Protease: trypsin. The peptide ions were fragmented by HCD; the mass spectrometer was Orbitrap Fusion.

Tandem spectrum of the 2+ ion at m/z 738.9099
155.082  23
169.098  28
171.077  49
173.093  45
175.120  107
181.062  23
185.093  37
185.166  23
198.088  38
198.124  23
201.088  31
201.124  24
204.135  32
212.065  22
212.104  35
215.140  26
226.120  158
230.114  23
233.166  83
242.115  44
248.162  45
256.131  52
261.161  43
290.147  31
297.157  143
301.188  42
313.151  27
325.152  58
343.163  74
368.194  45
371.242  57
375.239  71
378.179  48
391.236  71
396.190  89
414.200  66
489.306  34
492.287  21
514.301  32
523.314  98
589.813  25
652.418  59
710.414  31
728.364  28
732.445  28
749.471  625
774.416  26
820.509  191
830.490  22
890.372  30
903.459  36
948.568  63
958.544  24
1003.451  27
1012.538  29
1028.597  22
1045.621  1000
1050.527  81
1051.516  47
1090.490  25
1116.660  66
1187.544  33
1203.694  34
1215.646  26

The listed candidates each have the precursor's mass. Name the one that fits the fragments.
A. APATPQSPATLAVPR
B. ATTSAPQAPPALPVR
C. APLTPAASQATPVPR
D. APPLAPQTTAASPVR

Choose B, ATTSAPQAPPALPVR. Matching the b and y ions to the spectrum gives 3 for A, 13 for B, 3 for C and 3 for D.

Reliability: very high, 99%
Fragment annotation: 155.082 (b(2)-H2O); 169.098 (AP internal); 173.093 (b(2)); 175.120 (y(1)); 198.124 (PQ-CO internal); 226.120 (PQ internal); 256.131 (b(3)-H2O); 297.157 (APQ internal); 343.163 (b(4)-H2O); 368.194 (APQA internal); 371.242 (y(3)); 375.239 (y(7)(2+)); 414.200 (b(5)-H2O); 523.314 (y(10)(2+)); 652.418 (y(6)); 728.364 (b(8)); 732.445 (y(7)-NH3); 749.471 (y(7)); 820.509 (y(8)); 948.568 (y(9)); 1028.597 (y(10)-NH3); 1045.621 (y(10)); 1116.660 (y(11)); 1203.694 (y(12))